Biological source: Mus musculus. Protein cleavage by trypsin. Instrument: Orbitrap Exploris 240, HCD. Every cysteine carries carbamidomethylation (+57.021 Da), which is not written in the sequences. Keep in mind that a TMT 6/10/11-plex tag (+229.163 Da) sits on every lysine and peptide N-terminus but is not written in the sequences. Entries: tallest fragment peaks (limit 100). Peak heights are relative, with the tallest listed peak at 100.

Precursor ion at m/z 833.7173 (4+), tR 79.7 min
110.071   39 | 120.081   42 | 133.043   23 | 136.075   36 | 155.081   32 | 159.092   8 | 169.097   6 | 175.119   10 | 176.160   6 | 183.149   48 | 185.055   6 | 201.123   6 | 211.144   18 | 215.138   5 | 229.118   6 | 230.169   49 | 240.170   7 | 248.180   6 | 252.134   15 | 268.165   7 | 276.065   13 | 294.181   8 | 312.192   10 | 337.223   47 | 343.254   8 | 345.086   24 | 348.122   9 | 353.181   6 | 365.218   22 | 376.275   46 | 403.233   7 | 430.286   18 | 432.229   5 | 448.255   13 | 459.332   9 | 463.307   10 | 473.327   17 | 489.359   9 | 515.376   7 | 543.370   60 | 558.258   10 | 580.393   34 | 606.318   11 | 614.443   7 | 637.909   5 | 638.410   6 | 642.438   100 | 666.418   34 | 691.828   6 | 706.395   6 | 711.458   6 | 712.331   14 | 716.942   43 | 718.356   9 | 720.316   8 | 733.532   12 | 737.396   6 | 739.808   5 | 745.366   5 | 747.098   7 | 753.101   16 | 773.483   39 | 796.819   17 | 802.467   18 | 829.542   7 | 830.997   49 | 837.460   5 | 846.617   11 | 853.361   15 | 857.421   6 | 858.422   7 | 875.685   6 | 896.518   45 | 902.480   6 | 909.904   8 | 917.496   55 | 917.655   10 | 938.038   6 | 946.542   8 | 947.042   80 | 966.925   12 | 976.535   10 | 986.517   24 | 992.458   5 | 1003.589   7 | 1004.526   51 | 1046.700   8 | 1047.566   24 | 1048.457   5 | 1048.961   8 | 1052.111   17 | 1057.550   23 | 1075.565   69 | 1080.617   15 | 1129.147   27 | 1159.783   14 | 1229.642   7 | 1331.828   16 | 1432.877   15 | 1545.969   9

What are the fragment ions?
133.043 is imm. C(cam); 155.081 is int(PG); 169.097 is int(AP); 183.149 is int(PI-CO); 201.123 is int(SL); 211.144 is int(PI); 215.138 is int(IT); 229.118 is int(DL); 230.169 is whole tag; 252.134 is int(PGP); 268.165 is int(GPI); 276.065 is int(CD); 294.181 is int(PIT-H2O); 312.192 is int(PIT); 343.254 is b1; 348.122 is int(TMD); 365.218 is int(PGPI); 376.275 is y1; 430.286 is b2; 459.332 is y4++; 515.376 is a3; 543.370 is b3; 558.258 is int(PITMD); 580.393 is y6++; 614.443 is a4; 637.909 is y7++; 638.410 is y7++ isotope; 642.438 is b4; 666.418 is y8++; 716.942 is y9++; 733.532 is y2; 753.101 is y17+++; 773.483 is y10++; 802.467 is b5; 830.997 is y11++; 846.617 is y3; 896.518 is y12++; 917.496 is b6; 917.655 is y4; 938.038 is y13-H2O++; 947.042 is y13++; 976.535 is a7; 986.517 is b7-H2O; 1003.589 is y14++; 1004.526 is b7; 1046.700 is y5; 1047.566 is a8; 1052.111 is y15++; 1057.550 is b8-H2O; 1075.565 is b8; 1080.617 is y16++; 1129.147 is y17++; 1159.783 is y6; 1229.642 is b10; 1331.828 is y8; 1432.877 is y9; 1545.969 is y10

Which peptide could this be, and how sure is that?
LSLVCDSAPGPITMDLTGDLEALKK
Est. probability: 99%